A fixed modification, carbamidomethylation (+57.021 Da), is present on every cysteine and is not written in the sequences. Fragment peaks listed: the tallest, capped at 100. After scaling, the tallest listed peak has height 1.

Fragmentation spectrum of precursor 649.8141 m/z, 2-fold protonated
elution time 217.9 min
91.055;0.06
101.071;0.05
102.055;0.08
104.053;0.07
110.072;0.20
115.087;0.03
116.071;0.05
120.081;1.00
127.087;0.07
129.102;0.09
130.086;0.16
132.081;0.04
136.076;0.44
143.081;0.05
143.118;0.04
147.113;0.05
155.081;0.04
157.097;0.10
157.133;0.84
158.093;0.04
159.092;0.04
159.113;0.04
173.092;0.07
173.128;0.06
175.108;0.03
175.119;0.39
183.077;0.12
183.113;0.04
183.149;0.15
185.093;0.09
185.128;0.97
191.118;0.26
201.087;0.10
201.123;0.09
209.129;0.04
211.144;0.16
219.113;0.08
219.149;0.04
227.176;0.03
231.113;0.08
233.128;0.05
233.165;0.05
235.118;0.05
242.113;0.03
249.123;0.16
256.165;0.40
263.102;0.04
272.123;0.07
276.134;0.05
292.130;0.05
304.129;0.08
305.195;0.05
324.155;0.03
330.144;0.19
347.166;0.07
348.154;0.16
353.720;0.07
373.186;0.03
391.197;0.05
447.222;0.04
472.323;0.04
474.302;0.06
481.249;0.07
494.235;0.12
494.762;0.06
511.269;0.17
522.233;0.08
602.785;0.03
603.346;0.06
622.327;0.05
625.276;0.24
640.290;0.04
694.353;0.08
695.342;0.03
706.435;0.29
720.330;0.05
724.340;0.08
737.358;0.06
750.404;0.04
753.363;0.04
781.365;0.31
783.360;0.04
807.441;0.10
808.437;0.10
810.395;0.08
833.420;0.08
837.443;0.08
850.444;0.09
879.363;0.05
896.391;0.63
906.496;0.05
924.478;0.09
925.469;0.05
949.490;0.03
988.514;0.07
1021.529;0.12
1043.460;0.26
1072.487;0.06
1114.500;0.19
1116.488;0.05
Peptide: ALAFN(+0.98)GVMFGDR, 99%
PTMs: deamidation on N5
Calculated mass: 1297.6125 Da
Error: +0.9 ppm
Matched intensity: 54%
Backbone bonds with an ion: 9 of 11
Taxon: Homo sapiens
Ions assigned:
104.053,immonium M
120.081,immonium F
129.102,internal GV-CO
157.097,internal GV
157.133,a2
158.093,y1-NH3
175.119,y1
185.128,b2
191.118,internal AF-CO
219.113,internal AF
256.165,b3
263.102,internal FN(+0.98)
272.123,internal N(+0.98)GV
330.144,y3-NH3
347.166,y3
447.222,internal LAFN(+0.98)
494.235,y4
522.233,y9 2+
625.276,y5
724.340,y6
781.365,y7
879.363,y8-NH3
896.391,y8
1043.460,y9
1114.500,y10

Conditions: Taxon: Homo sapiens. The sample: strain: LoVo. The protease used was trypsin. The spectra were recorded with HCD fragmentation.